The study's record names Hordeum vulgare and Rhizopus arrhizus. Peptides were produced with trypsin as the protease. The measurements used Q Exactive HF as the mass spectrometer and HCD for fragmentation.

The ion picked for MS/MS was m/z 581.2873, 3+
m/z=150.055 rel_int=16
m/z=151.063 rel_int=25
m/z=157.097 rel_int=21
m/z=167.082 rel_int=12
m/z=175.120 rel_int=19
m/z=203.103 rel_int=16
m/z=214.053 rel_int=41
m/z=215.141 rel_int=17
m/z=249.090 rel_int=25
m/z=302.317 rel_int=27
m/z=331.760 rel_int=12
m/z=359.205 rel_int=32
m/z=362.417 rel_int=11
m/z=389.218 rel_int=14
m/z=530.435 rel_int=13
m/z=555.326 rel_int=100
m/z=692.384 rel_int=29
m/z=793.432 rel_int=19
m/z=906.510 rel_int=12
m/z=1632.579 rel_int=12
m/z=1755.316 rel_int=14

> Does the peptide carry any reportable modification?
Yes. Mods: oxidation on M2.

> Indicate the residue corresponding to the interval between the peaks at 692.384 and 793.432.
The residue mass of threonine (T) is 101.048, which matches the gap of 101.048.

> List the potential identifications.
TM(ox)TEEEVITHPVPSR, confident, 99%

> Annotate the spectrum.
175.120 = y1+ | 215.141 = internal IT | 249.090 = b2+ | 359.205 = y3+ | 555.326 = y5+ | 692.384 = y6+ | 793.432 = y7+ | 906.510 = y8+

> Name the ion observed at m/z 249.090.
m/z 249.090 corresponds to b2+, i.e. the first 2 residues (TM), charge 1+.